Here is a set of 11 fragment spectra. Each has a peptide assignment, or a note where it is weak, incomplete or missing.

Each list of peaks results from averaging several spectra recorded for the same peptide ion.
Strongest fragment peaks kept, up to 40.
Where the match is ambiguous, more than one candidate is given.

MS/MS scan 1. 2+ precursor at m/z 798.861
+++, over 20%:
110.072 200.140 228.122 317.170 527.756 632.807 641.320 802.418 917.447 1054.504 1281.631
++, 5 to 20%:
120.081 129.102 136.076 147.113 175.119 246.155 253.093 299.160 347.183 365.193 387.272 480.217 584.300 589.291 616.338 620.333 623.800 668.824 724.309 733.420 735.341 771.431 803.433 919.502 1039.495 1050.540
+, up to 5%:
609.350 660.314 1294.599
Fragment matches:
m/z 175.119: y1 +R
m/z 620.333: y5
m/z 733.420: y6 +L
m/z 919.502: y7 +W
m/z 1050.540: y8 +M
m/z 1294.599: y10 +DE
Best match: GGGMDEMWLSKTER - 0.90
Matched intensity: 7%
Cleavages seen: 6 of 13
Protein match: Acetolactate synthase isozyme 3 large subunit (ilvI, P00893)
Order taken from the database: G1-M4, D5-E6, S10-E13

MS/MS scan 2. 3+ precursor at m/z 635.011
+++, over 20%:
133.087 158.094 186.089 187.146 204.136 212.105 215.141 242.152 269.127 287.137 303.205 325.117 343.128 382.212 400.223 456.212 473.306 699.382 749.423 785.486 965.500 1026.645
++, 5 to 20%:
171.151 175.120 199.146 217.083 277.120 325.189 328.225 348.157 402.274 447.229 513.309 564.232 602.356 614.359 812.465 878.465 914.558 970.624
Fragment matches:
m/z 204.136: y2 +GK
m/z 303.205: y3 +V
m/z 402.274: y4 +V
m/z 473.306: y5 +A
m/z 602.356: y6 +E
m/z 749.423: y7 +F
m/z 878.465: y8 +E
m/z 965.500: y9 +S
m/z 186.089: b2 +(cam)-GA
m/z 287.137: b3 +T
m/z 400.223: b4 +L
m/z 513.309: b5 +L
m/z 614.359: b6 +T
m/z 269.127: b3-H2O
m/z 382.212: b4-H2O
m/z 158.094: a2
m/z 171.151: int(VV-CO)
m/z 187.146: int(TL-CO)
m/z 199.146: int(VV)
m/z 212.105: int(PN)
m/z 215.141: int(TL)
m/z 217.083: int(SE)
m/z 277.120: int(EF)
m/z 325.189: int(PNL)
m/z 328.225: int(TLL)
m/z 348.157: int(FEA)
m/z 447.229: int(FEAV)
Best match: (cam)-GATLLTPNLSEFEAVVGK - 0.99
Matched intensity: 64%
Cleavages seen: 13 of 17
Protein match: Bifunctional protein HldE (hldE, P76658)
Order taken from the database: G1-A2, P7-L9, G17-K18

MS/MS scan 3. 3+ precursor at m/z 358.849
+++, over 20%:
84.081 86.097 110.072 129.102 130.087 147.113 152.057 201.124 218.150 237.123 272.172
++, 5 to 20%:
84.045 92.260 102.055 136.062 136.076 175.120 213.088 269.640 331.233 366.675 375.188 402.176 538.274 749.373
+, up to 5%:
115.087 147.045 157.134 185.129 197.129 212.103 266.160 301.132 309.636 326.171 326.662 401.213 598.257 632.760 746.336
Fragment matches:
m/z 175.120: y1 +R
m/z 272.172: y2 +P
m/z 401.213: y3 +E
m/z 538.274: y4 +H
m/z 269.640: y4++
m/z 326.662: y5++ +N
m/z 749.373: y6 +P
m/z 375.188: y6++
m/z 213.088: b2 +PD
m/z 326.171: b3 +L
m/z 366.675: y6-NH3++
m/z 84.045: immonium E-H2O
m/z 86.097: immonium L/I
m/z 102.055: immonium E
m/z 110.072: immonium H
Best match: PDLPNHEPR - 0.99
Matched intensity: 44%
Cleavages seen: 7 of 8
Order taken from the database: P1-D2

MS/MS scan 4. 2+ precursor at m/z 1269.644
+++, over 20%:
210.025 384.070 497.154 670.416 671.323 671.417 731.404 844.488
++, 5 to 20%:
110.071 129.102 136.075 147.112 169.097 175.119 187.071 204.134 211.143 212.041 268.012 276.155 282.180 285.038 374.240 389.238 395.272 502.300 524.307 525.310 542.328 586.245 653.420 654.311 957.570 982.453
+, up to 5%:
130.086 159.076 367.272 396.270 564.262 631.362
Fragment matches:
m/z 147.112: y1 +K
m/z 204.134: y2 +G
m/z 374.240: y4 +GI
m/z 502.300: y6 +GA
m/z 731.404: y9 +TGA
m/z 844.488: y10 +I
m/z 957.570: y11 +I
m/z 129.102: y1-H2O
m/z 130.086: y1-NH3
Best match: M(ox)FNSDNLRLDGKCAIITGAGAGIGK - 0.90
Matched intensity: 21%
Cleavages seen: 7 of 24
Protein match: 7alpha-hydroxysteroid dehydrogenase (hdhA, P0AET8)
Order taken from the database: M1-A14, T17-A19, G20-A21, G22-I23

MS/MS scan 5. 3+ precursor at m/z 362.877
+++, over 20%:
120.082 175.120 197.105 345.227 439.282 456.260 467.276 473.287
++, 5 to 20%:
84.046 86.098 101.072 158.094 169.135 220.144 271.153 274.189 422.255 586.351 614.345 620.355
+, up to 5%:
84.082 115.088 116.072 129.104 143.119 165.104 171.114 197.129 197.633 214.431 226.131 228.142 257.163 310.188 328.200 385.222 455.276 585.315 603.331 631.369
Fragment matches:
m/z 175.120: y1 +R
m/z 274.189: y2 +V
m/z 345.227: y3 +A
m/z 473.287: y4 +Q
m/z 620.355: y5 +F
m/z 271.153: b2 +(cam)-GR
m/z 467.276: b4 +PV
m/z 614.345: b5 +F
m/z 158.094: y1-NH3
m/z 257.163: y2-NH3
m/z 328.200: y3-NH3
m/z 455.276: y4-H2O
m/z 456.260: y4-NH3
m/z 603.331: y5-NH3
m/z 439.282: a4
m/z 586.351: a5
m/z 143.119: int(AV-CO)
m/z 169.135: int(PV-CO)
m/z 171.114: int(AV)
m/z 197.129: int(PV)
m/z 84.046: immonium Q-NH3
m/z 101.072: immonium Q
m/z 120.082: immonium F
Best match: (cam)-GRPVFQAVR - 0.99
Matched intensity: 83%
Cleavages seen: 6 of 8
Protein match: Bifunctional protein PutA (putA, P09546)
Order taken from the database: G1-R2, P3-V4

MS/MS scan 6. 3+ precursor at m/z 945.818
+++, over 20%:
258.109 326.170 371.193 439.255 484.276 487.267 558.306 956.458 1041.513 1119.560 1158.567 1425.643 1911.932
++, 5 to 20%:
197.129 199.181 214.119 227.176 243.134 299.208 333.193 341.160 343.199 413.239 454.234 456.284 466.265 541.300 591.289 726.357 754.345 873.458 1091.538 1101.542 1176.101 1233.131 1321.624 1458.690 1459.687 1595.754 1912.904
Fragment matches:
m/z 333.193: y2 +WK
m/z 487.267: y4 +PG
m/z 558.306: y5 +A
m/z 873.458: y8 +SEV
m/z 1101.542: y10 +PM
m/z 1158.567: y11 +G
m/z 1321.624: y12 +Y
m/z 1458.690: y13 +H
m/z 1912.904: y17
m/z 1091.538: y20++ +VGI
m/z 1233.131: y23++ +LLG
m/z 258.109: b3 +AGE
m/z 371.193: b4 +L
m/z 484.276: b5 +L
m/z 466.265: b5-H2O
m/z 343.199: a4
m/z 456.284: a5
m/z 197.129: int(PV)
m/z 199.181: int(LL-CO)
m/z 214.119: int(GVG)
m/z 227.176: int(LL)
m/z 243.134: int(EL)
m/z 326.170: int(PVE)
m/z 341.160: int(PGW)
m/z 413.239: int(GELL)
m/z 439.255: int(IPVE)
m/z 1459.687: y13 M+1
Best match: AGELLLGVGIPVEQ(deam)HYGPMSEVAPGWK - 0.99
Matched intensity: 69%
Cleavages seen: 13 of 26
Protein match: Probable ATP-binding protein YbiT (ybiT, P0A9U3)
Order taken from the database: A1-E3, L6-G7, V8-I10, P11-Q14, P18-M19, S20-V22, P24-G25, W26-K27

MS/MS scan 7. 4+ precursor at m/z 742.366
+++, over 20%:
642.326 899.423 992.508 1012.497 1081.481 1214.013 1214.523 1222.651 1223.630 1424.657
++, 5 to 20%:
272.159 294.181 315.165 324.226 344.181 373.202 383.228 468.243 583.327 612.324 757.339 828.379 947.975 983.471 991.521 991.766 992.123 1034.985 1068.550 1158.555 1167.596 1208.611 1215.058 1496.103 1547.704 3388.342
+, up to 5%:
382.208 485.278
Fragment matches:
m/z 294.181: y2 +FK
m/z 642.326: y6
m/z 757.339: y7 +D
m/z 828.379: y8 +A
m/z 899.423: y9 +A
m/z 1012.497: y10 +I
m/z 1222.651: y12 +PL
m/z 272.159: b3 +SAL
m/z 324.226: int(PLI)
m/z 468.243: int(LQEP)
Best match: SALM(ox)FNLQEPYFTWPLIAADGGYAFK - 0.70 or SALMFNLQEPYFTW(ox)PLIAADGGYAFK - 0.20
The doubt is over which residue is modified.
Protein match: Maltose/maltodextrin-binding periplasmic protein (malE, P0AEX9)

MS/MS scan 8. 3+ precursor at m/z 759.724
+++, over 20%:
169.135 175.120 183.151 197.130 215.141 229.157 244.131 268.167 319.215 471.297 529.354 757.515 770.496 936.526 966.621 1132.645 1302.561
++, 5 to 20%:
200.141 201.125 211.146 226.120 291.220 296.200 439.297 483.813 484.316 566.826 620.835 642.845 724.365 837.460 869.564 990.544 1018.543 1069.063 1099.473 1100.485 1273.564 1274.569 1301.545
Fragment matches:
m/z 175.120: y1 +R
m/z 770.496: y8
m/z 869.564: y9 +V
m/z 966.621: y10 +P
m/z 483.813: y10++
m/z 484.316: y10++ M+1
Best match: M(ox)TDSNTQLSVM(ox)APVGAALLGLR - 0.60

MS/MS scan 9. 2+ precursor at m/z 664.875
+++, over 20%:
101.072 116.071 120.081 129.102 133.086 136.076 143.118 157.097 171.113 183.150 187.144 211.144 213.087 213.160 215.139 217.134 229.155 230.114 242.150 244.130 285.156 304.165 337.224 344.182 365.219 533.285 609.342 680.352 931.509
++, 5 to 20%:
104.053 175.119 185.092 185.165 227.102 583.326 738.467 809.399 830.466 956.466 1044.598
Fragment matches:
m/z 830.466: y8
m/z 931.509: y9 +T
m/z 1044.598: y10 +L
m/z 157.097: b1 +(carb)-I
m/z 285.156: b2 +Q
m/z 129.102: a1
m/z 101.072: immonium Q
Best match: (carb)-IQLTDAIAELAK - 0.90
Matched intensity: 14%
Cleavages seen: 4 of 11
Protein match: UTP--glucose-1-phosphate uridylyltransferase (galF, P0AAB6)
Order taken from the database: D5-K12

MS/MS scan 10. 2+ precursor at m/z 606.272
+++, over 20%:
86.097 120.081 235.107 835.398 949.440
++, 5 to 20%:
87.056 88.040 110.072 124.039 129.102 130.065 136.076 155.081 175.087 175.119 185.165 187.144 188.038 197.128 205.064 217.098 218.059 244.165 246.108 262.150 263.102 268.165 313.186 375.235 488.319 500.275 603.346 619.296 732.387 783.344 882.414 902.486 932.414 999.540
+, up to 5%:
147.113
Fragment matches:
m/z 175.119: y1 +R
m/z 262.150: y2 +S
m/z 375.235: y3 +I
m/z 488.319: y4 +I
m/z 603.346: y5 +D
m/z 732.387: y6 +E
m/z 835.398: y7 +C
m/z 949.440: y8 +N
m/z 263.102: b2 +DF
m/z 88.040: a1
m/z 235.107: a2
m/z 218.059: int(NC)
m/z 86.097: immonium L/I
m/z 87.056: immonium N
m/z 120.081: immonium F
Best match: DFNCEDIISR - 0.99
Matched intensity: 64%
Cleavages seen: 8 of 9
Protein match: 3-oxoacyl-[acyl-carrier-protein] synthase 2 (fabF, P0AAI5)
Order taken from the database: D1-F2

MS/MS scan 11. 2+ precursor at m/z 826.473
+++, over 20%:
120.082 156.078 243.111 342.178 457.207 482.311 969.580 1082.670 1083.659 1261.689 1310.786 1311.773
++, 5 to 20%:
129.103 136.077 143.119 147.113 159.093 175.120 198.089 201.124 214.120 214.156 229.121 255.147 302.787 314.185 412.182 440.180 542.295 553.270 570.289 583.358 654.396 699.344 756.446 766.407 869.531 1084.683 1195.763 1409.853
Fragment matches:
m/z 175.120: y1 +R
m/z 482.311: y4 +PIP
m/z 583.358: y5 +T
m/z 654.396: y6 +A
m/z 969.580: y9 +TLT
m/z 1082.670: y10 +L
m/z 1195.763: y11 +I
m/z 1310.786: y12 +D
m/z 1409.853: y13 +V
m/z 243.111: b2 +(cam)-AN
m/z 342.178: b3 +V
m/z 457.207: b4 +D
m/z 570.289: b5 +I
m/z 255.147: y2-NH3
m/z 440.180: b4-NH3
m/z 553.270: b5-NH3
m/z 766.407: b7-H2O
m/z 314.185: a3
m/z 542.295: a5
m/z 201.124: int(DI-CO)
m/z 214.120: int(NV)
m/z 229.121: int(DI)
m/z 1083.659: y10 M+1
m/z 1311.773: y12 M+1
Best match: (cam)-ANVDILTLTATPIPR - 0.99
Matched intensity: 75%
Cleavages seen: 9 of 14
Protein match: Transcription-repair-coupling factor (mfd, P30958)
Order taken from the database: A1-N2, T7-T9, P12-P14

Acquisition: Species sampled: Escherichia coli. Fragmentation mode: HCD.